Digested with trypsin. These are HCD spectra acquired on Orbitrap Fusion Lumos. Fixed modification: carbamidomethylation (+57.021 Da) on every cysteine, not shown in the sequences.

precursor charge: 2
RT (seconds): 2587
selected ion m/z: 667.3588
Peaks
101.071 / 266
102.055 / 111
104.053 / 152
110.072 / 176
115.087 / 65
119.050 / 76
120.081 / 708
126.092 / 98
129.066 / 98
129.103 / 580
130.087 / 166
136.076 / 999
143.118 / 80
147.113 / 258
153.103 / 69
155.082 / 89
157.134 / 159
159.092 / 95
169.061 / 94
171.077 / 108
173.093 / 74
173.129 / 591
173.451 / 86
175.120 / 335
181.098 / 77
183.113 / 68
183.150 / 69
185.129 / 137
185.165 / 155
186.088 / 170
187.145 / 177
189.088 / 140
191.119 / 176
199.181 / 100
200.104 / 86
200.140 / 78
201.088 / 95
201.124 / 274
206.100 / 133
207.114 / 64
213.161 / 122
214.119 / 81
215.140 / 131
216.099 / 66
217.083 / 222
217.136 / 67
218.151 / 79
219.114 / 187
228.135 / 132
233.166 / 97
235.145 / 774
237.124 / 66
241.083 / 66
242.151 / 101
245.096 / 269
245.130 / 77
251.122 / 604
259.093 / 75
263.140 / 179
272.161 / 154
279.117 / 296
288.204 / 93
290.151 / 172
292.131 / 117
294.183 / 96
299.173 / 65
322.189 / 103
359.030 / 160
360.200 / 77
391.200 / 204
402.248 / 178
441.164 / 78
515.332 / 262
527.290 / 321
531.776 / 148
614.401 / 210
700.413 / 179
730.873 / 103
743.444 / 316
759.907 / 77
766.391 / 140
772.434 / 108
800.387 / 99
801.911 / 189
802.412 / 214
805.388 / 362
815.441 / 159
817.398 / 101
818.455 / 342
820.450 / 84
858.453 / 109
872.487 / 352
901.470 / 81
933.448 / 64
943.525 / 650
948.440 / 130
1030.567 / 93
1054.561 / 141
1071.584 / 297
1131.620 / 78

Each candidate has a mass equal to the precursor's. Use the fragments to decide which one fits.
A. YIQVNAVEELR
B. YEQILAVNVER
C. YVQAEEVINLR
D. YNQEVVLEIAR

Candidate C. Series b and y, matched ions: 2 for A, 2 for B, 11 for C and 1 for D.

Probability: 99%
Peak labels: {"imm. Y": 136.076, "a2": 235.145, "y8": 943.525, "y7": 872.487, "y1": 175.120, "y9-H2O++": 527.290, "y6": 743.444, "y9": 1071.584, "imm. Q": 101.071, "y4": 515.332, "y5": 614.401, "b3": 391.200, "b2": 263.140, "y3": 402.248, "y9-NH3": 1054.561, "imm. E": 102.055, "y2": 288.204, "b2-H2O": 245.130, "internal VQA": 299.173}